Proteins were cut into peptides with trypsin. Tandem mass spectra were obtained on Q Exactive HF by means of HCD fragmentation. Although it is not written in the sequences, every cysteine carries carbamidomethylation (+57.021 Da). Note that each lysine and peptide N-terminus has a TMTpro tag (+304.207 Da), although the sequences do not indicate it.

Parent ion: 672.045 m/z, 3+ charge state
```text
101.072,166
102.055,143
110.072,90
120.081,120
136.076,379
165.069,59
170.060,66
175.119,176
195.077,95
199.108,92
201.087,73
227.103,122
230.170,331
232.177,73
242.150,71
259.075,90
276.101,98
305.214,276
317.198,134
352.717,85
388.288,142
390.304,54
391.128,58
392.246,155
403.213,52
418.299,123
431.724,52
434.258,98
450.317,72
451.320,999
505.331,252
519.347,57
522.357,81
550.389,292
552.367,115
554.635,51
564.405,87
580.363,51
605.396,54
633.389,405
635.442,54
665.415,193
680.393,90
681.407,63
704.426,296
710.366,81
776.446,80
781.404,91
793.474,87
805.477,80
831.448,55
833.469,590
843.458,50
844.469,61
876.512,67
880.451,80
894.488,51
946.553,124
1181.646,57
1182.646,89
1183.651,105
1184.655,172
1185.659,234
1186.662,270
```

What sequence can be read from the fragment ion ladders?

The precursor has m/z 672.045 and charge 3+, which gives a neutral mass of 2013.113 Da.

The y ladder begins at 19.018 (water plus a proton) and is read from the C-terminus:
y1 451.320: +432.302 = K(+304.21)
y2 550.389: +99.069 = V
y3 665.415: +115.026 = D
y4 793.474: +128.059 = Q
y ion 1181.646: +388.172 = an unread stretch
Gap between the last y ion and the whole peptide (MH+): 832.47 = an unread stretch

b series | from N-terminus | start H+ (1.007):
b1 392.246: +391.239 = S with the terminal +304.21
b2 505.331: +113.085 = L/I
b3 633.389: +128.058 = Q
b4 704.426: +71.037 = A
b5 833.469: +129.043 = E
b6 946.553: +113.084 = L/I

Across the two ladders, b 946.553 to the complement of y 793.474: 275.10 = possibly M(+15.99) + Q (order not shown)

Combined: SLQAEL{275.10}QDVK. These steps give only the mass of each gap. Each L may be isoleucine.

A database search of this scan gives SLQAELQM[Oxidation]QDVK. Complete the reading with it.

275.10 = QM[Oxidation] (calculated 275.094)
The whole peptide comes to 2013.106 Da, against 2013.113 measured.

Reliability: near certain, 99%
Ion assignments:
451.32,y1
833.47,b5
633.39,b3
704.43,b4
550.39,y2
305.21,whole tag
505.33,b2
665.42,y3
101.07,imm. Q
392.25,b1
102.06,imm. E
946.55,b6
793.47,y4
805.48,a5
776.45,y4-NH3
876.51,y5-CH4SO
391.13,internal M[Oxidation]QD
1181.65,y7
605.40,a3